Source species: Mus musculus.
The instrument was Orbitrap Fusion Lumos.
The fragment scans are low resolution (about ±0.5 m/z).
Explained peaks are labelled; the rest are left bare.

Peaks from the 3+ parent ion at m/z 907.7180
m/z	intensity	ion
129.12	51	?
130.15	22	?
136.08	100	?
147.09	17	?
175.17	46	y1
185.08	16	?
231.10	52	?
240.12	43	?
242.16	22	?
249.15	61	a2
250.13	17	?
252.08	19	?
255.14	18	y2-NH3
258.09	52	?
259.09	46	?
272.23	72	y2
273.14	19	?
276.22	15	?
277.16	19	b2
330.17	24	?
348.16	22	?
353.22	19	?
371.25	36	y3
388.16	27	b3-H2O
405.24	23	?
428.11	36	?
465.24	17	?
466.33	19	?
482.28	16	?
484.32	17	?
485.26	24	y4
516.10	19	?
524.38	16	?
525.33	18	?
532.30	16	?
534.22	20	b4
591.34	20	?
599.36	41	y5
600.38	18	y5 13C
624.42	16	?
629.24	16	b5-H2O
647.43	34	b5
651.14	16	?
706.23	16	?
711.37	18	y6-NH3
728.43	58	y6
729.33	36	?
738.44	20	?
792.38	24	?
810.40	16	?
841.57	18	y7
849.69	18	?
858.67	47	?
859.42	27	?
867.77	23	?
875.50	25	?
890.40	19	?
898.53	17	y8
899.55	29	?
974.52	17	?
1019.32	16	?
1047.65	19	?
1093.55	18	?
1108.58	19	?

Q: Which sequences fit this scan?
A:
* EFEQIEQLKS[+79.9663]DDS[+79.9663]NGIENNVPR	high